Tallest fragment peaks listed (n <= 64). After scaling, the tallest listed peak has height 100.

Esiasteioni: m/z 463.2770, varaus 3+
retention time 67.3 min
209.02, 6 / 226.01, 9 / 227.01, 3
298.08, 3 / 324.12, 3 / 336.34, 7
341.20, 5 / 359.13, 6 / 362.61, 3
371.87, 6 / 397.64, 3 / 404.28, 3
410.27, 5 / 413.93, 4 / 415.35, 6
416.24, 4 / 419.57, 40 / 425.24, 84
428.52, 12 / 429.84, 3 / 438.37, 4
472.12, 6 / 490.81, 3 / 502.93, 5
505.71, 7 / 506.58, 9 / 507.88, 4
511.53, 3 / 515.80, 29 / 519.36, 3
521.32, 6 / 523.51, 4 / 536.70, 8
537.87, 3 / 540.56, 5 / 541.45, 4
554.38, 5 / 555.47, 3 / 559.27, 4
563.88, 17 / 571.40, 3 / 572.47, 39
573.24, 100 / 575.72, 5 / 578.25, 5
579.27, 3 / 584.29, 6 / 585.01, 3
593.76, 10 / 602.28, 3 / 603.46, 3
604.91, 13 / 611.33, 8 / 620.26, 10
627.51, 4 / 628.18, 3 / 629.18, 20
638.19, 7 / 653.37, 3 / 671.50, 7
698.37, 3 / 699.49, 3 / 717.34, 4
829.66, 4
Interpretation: DKDSLSAVKKLAL
Conf.: very high
Theoretical neutral mass: 1386.8082 Da | Mass error: +0.7 ppm | Explained intensity: 56% | Cleavages seen: 8 of 12 | Organism: Schizosaccharomyces pombe | Measured neutral mass: 1386.809 Da | Order taken from the database: S4-L5, S6-A7, K9-L11
Peak identities:
572.47,y5
671.50,y6
829.66,y8
515.80,y10^2
573.24,y11^2
425.24,y12^3
559.27,b5
717.34,b7
593.76,b11^2
629.18,b12^2
506.58,y10-H2O^2
563.88,y11-H2O^2
226.01,b2-H2O
620.26,b12-H2O^2 or b12-NH3^2

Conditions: The sample was prepared from Schizosaccharomyces pombe OY26. The digesting enzyme was Asp-N. The spectra come from LTQ Orbitrap Elite, and fragmentation was by CID. MS2 resolution: low (0.5 m/z tolerance).